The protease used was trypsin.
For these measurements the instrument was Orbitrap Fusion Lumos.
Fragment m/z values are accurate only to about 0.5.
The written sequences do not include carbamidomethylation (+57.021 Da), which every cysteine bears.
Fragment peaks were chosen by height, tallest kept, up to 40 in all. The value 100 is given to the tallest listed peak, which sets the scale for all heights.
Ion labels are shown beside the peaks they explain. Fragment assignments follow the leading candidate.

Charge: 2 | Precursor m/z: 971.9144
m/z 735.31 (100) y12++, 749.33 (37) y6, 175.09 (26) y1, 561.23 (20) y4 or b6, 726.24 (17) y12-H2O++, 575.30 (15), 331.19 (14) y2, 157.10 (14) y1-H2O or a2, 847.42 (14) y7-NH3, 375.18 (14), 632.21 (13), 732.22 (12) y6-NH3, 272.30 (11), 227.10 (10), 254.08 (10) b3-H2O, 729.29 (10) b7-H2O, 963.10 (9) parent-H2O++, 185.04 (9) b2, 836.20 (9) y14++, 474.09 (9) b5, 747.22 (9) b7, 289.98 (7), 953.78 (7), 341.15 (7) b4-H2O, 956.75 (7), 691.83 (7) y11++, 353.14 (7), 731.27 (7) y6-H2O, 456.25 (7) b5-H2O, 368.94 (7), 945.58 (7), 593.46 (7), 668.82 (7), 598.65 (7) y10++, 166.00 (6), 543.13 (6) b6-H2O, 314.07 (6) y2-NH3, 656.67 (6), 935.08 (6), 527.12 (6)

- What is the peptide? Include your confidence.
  {"SPSSDSWTCADTSTERR": "confident, 99%"}

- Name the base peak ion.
  At m/z 735.31 the ion is y12++, which denotes the last 12 residues (SWTCADTSTERR), charge 2+.